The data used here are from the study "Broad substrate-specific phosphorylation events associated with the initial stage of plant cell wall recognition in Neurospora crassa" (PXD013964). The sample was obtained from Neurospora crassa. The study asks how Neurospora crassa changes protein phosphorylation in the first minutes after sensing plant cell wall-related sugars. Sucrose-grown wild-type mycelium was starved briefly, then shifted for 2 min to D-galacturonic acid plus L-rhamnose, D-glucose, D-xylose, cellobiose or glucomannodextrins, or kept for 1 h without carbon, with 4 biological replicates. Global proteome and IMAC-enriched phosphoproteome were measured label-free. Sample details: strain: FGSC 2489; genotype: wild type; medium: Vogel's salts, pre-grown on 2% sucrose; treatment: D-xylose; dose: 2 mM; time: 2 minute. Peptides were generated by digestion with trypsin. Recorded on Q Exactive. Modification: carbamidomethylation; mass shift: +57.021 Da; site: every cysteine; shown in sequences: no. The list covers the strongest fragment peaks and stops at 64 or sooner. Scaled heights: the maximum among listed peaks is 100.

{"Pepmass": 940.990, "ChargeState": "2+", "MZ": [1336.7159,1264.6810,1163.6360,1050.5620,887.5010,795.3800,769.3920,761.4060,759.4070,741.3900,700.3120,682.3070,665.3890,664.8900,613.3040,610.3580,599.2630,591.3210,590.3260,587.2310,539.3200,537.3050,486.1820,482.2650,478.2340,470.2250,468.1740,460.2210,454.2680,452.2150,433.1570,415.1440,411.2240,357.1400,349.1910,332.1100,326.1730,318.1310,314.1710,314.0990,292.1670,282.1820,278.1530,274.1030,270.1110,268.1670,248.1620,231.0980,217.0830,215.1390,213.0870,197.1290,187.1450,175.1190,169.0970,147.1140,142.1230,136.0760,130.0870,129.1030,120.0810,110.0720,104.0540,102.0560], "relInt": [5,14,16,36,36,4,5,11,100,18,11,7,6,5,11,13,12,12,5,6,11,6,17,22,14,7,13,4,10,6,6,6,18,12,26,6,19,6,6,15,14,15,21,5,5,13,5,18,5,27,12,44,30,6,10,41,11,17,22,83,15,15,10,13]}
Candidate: LTESDATLYKPALEAMK
Conf.: 99%
Competing matches: none
Molecular formula: C83H137N19O28S; Share of listed intensity explained: 76%; Protein's organism: Neurospora crassa; Observed mass: 1879.965 Da
Matched peaks: E immonium = 102.06, M immonium = 104.05, y1-18 = 129.10, y1-17 = 130.09, Y immonium = 136.08, y1 = 147.11, internal PA = 169.10, a2 = 187.15, b2-18 = 197.13, internal TE-18 = 213.09, b2 = 215.14, internal ES = 217.08, internal TE = 231.10, internal SDA = 274.10, y2 = 278.15, internal PAL = 282.18, internal YK = 292.17, internal ESD-18 = 314.10, internal ALE = 314.17, internal TES = 318.13, b3-18 = 326.17, internal ESD = 332.11, y3 = 349.19, internal PALE = 411.22, internal TESD = 433.16, y4-18 = 460.22, y4 = 478.23, y5 = 591.32, b6-18 = 599.26, internal PALEAM = 613.30, b7-18 = 700.31, y7-18 = 741.39, y7 = 759.41, y14^2+ = 769.39, y8 = 887.50, y9 = 1050.56, y10 = 1163.64, y11 = 1264.68